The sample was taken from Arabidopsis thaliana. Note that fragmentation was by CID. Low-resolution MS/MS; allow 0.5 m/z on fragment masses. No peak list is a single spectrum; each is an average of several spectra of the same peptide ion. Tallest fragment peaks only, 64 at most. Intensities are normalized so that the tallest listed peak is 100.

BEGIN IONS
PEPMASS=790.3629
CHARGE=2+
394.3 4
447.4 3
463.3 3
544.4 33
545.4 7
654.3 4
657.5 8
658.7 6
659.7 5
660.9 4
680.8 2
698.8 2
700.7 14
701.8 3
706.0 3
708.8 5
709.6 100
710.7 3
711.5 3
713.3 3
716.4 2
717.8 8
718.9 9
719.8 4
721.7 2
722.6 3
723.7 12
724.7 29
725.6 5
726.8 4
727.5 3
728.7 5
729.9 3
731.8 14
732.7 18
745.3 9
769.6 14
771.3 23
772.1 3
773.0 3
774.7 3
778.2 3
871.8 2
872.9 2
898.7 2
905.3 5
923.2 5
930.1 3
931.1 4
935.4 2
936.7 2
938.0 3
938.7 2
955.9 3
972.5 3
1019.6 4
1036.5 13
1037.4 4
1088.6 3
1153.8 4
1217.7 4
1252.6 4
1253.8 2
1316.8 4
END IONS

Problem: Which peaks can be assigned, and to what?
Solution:
447.4 → y5
544.4 → y6 +P
657.5 → y7 +L
394.3 → b3 +(me2)-HVE
923.2 → b7
1036.5 → b8 +L
1088.6 → y11-H3PO4
1217.7 → y12-H3PO4
1316.8 → y13-H3PO4
463.3 → b4-H3PO4
905.3 → b7-H2O
545.4 → y6 isotope
1037.4 → b8 isotope

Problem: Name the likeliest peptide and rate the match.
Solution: (me2)-HVES(ph)M(ox)SQLPSGAGK(me2) 85%; (me2)-HVESM(ox)S(ph)QLPSGAGK(me2) 10%
Same sequence; the site is what is uncertain.

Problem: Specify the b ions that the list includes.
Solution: b3, b7 and b8.